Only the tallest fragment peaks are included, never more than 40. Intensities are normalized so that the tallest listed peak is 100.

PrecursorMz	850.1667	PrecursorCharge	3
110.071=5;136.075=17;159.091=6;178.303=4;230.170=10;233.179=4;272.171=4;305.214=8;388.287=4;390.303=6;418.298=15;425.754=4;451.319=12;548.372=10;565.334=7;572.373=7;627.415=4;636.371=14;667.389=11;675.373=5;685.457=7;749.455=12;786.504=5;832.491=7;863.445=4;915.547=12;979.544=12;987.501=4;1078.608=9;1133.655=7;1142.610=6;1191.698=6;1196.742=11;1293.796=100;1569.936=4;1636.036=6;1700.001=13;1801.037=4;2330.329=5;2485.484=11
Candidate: [TMTpro]-LM[Oxidation]AITEYIPPK[TMTpro]PAINPR [very high]
Modifications: a TMTpro tag on the N-terminus, oxidation on M2 and a TMTpro tag on K11 | Formula: C105[13C]14H196N24[15N]4O30S | Theoretical neutral mass: 2547.4744 Da | Share of listed intensity explained: 71% | Cleavages seen: 10 of 16 | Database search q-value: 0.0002 | Source protein: Large ribosomal subunit protein uL10m (Mrpl10, Q3TBW2) | Position in protein: 47-63 | Organism: Mus musculus | Order not shown by the fragments: T5-E6, P10-K11, P12-N15, P16-R17
Ions assigned: 136.075 Imm-Y; 272.171 y2; 305.214 tag ion; 390.303 a1; 418.298 b1; 565.334 b2; 572.373 b3-CH4SO; 627.415 internal PPK[TMTpro]; 636.371 b3; 667.389 y6; 685.457 b4-CH4SO; 749.455 b4; 786.504 b5-CH4SO; 832.491 b5-H2O; 915.547 b6-CH4SO; 979.544 b6; 1078.608 b7-CH4SO; 1142.610 b7; 1191.698 b8-CH4SO; 1196.742 y8; 1293.796 y9; 1569.936 y11

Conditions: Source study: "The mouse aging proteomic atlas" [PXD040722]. Material from Mus musculus was analysed. The sample: strain: C57BL/6J; genotype: wild type; mixed in run: ages 6, 15, 24 and 30 months. The proteins underwent trypsin digestion. MS/MS acquired on Orbitrap Fusion Lumos.